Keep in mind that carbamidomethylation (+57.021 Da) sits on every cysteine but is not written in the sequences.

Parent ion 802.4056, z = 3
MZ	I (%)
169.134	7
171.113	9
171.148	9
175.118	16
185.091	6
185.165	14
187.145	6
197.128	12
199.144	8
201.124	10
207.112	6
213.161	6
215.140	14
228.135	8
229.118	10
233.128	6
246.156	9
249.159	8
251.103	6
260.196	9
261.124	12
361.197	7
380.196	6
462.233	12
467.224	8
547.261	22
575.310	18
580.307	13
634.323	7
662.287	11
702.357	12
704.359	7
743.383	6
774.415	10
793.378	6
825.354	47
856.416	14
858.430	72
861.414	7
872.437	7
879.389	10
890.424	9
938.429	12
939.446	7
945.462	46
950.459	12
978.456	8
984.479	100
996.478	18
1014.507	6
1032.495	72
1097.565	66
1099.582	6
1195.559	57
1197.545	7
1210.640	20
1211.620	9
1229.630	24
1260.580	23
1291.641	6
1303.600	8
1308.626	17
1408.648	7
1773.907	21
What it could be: {"LTDHIFEQILYSSGPELSEAR": 0.99}
Formula: C107H165N27O36
Theoretical neutral mass: 2404.1911 Da
Mass error: +1.6 ppm
Matched intensity: 58%
Backbone bonds with an ion: 15 of 20
Precursor neutral mass: 2404.195 Da
Order taken from the database: L1-T2, D3-H4, F6-E7, G14-P15, S18-E19
Ions assigned:
- 175.118: y1
- 187.145: a2
- 197.128: b2-H2O
- 201.124: int(LS)
- 215.140: b2
- 246.156: y2
- 251.103: int(YS)
- 462.233: y4
- 467.224: b4
- 575.310: y5
- 580.307: b5
- 702.357: y13-H2O^2+
- 704.359: y6
- 856.416: b7
- 858.430: y8
- 945.462: y9
- 984.479: b8
- 1032.495: y10
- 1097.565: b9
- 1195.559: y11
- 1210.640: b10
- 1308.626: y12

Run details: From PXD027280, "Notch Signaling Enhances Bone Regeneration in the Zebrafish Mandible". Organism of origin: Danio rerio. Recorded for this sample: material: regenerating mandible tissue. Protein digestion was performed with trypsin. MS/MS acquired on Q Exactive HF. Note that fragments of known charge are reported as if singly charged.